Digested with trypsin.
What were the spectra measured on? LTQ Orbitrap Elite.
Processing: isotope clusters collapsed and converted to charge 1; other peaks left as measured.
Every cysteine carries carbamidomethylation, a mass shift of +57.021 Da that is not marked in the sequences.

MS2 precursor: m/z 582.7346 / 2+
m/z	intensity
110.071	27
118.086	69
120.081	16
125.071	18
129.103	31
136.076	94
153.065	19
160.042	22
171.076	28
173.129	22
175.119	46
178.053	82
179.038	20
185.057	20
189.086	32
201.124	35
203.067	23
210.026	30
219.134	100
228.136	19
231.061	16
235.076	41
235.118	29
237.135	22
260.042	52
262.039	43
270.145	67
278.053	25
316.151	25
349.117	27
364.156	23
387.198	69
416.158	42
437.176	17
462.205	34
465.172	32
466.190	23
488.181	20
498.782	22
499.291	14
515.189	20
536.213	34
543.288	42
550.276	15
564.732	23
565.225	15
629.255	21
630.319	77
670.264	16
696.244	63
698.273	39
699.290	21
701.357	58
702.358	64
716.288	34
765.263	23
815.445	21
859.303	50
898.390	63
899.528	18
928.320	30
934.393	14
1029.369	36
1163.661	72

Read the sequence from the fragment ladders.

Precursor record: m/z 582.7346 | charge 2+ | neutral mass 1163.455 Da.

y ladder, starting at 19.018 for water plus a proton, read from the C-terminus:
y1 118.086: +99.068 = V
y2 219.134: +101.048 = T
y 629.255: +410.121 = unidentified residues
Mass difference, last y ion to MH+: 535.21 = unidentified residues

b fragments, read from the N-terminus, starting with one proton (1.007):
b2 231.061: +230.054 = tentatively D + D
b4 465.172: +234.111 = a gap that could be A + Y, or F + S, or H + P
b5 536.213: +71.041 = A
b6 696.244: +160.031 = C(+57.02)
b7 859.303: +163.059 = Y
Mass difference, last b ion to MH+ minus H2O: 287.15 = a gap that could be M + R

The complement of y 219.134 lies 87.03 from b 859.303: S

Putting the steps together: [230.054 Da][234.111 Da]ACYSTV. This is not a full sequence.

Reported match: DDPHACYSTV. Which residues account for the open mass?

Gap 230.054 -> DD (230.054)
Gap 234.111 -> PH (234.112)
Calculated mass 1163.455 Da; observed 1163.455 Da.

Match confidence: 0.99
Fragment ions: 110.071 [imm H], 118.086 [y1+], 136.076 [imm Y], 201.124 [y2-H2O+], 203.067 [a2+], 219.134 [y2+], 231.061 [b2+], 437.176 [a4+], 465.172 [b4+], 466.190 [internal-PHAC], 515.189 [b9-H2O++], 536.213 [b5+], 629.255 [y5+], 696.244 [b6+], 859.303 [b7+], 928.320 [b8-H2O+], 1029.369 [b9-H2O+]